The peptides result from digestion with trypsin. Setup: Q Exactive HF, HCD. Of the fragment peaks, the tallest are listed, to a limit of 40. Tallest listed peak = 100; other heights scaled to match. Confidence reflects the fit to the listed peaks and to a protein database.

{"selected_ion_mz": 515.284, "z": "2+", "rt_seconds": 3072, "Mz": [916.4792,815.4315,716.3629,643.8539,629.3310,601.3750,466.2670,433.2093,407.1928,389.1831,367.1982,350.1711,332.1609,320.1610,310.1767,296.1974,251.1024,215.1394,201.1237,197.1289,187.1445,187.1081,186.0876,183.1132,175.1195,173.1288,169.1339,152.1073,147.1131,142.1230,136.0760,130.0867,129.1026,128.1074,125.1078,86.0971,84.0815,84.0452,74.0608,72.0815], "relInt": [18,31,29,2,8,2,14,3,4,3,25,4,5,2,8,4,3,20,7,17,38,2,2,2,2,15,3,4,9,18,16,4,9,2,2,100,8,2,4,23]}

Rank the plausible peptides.
ITVSYVGYK, 0.99

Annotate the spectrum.
72.08 -> imm V | 74.06 -> imm T | 84.08 -> imm K-NH3 | 86.10 -> imm L/I | 129.10 -> y1-H2O | 130.09 -> y1-NH3 | 136.08 -> imm Y | 147.11 -> y1 | 173.13 -> internal TV-CO | 183.11 -> internal TV-H2O | 187.11 -> internal VS | 187.14 -> a2 | 197.13 -> b2-H2O | 201.12 -> internal TV | 215.14 -> b2 | 251.10 -> internal SY | 296.20 -> b3-H2O | 310.18 -> y2 | 320.16 -> internal YVG | 350.17 -> y3-NH3 | 367.20 -> y3 | 407.19 -> internal SYVG | 466.27 -> y4 | 629.33 -> y5 | 716.36 -> y6 | 815.43 -> y7 | 916.48 -> y8

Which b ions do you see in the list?
b2.

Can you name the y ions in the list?
y1, y2, y3, y4, y5, y6, y7 and y8.